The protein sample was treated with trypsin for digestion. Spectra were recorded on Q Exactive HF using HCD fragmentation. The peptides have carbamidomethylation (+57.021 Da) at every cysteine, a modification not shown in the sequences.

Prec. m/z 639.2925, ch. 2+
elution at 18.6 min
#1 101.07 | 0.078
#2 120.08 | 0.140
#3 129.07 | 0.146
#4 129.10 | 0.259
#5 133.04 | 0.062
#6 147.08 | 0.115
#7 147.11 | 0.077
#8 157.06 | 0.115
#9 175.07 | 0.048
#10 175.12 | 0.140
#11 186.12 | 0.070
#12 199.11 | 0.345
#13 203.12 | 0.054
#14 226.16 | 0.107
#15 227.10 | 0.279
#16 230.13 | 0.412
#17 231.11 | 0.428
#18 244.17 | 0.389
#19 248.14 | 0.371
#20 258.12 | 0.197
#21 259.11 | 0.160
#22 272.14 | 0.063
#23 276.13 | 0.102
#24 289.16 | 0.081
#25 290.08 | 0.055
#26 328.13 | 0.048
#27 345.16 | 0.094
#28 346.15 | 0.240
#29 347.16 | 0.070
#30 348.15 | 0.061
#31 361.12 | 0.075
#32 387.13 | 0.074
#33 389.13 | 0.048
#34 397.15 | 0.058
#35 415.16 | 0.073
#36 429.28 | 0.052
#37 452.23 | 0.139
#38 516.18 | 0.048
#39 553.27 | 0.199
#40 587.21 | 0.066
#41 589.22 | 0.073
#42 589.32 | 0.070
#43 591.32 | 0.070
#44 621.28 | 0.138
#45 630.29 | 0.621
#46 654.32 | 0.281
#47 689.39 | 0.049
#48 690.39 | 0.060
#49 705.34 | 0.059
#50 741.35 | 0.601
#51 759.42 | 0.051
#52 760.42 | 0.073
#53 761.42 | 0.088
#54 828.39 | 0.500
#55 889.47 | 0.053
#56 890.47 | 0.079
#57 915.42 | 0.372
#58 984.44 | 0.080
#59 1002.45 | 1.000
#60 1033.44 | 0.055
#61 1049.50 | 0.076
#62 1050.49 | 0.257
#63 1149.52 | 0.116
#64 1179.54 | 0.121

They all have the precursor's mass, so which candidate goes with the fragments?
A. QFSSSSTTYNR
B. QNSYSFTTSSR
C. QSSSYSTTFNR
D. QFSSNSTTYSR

Answer: A

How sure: confident, 99%
Peak annotations:
- y1, 175.12
- y2, 289.16
- y3, 452.23
- y4, 553.27
- y5, 654.32
- y6, 741.35
- y7, 828.39
- y8, 915.42
- y9, 1002.45
- y10, 1149.52
- b2, 276.13
- y2-NH3, 272.14
- y9-H2O, 984.44
- b2-H2O, 258.12
- b2-NH3, 259.11
- b3-H2O, 345.16
- a1, 101.07
- a2, 248.14
- precursor-H2O++, 630.29
- internal SS-CO, 147.08
- internal SS-H2O, 157.06
- internal SS, 175.07
- F immonium, 120.08